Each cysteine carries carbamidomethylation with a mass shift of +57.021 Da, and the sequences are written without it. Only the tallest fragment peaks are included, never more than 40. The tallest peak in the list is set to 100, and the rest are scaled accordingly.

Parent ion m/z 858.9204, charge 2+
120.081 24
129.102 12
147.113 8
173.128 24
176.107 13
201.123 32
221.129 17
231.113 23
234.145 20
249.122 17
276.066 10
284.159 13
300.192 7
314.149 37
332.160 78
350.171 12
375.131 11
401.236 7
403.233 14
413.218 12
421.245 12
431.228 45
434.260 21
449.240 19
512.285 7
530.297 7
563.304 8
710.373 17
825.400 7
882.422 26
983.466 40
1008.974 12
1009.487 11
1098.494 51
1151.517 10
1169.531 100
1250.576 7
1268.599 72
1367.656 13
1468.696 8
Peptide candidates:
#1 FTTVVADTGDFESISK: firm
PTMs: none; Chemical formula: C76H117N17O28; Explained intensity: 83%; Bonds covered: 13 of 15; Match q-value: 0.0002; Neutral mass: 1715.826 Da
Peak identities:
ion	m/z
y1	147.113
y2	234.145
y4	434.260
y5	563.304
y6	710.373
y7	825.400
y8	882.422
y9	983.466
y10	1098.494
y11	1169.531
y12	1268.599
y13	1367.656
b2	249.122
b3	350.171
b4	449.240
y1-18	129.102
y11-18	1151.517
y12-18	1250.576
b2-18	231.113
b3-18	332.160
b4-18	431.228
b5-18	530.297
a2	221.129
a4	421.245
int TV-28	173.128
int TV	201.123
int TVV	300.192
int TTVV	401.236
immonium F	120.081

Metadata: Proteolysis was carried out with trypsin. Tandem mass spectra were obtained by HCD.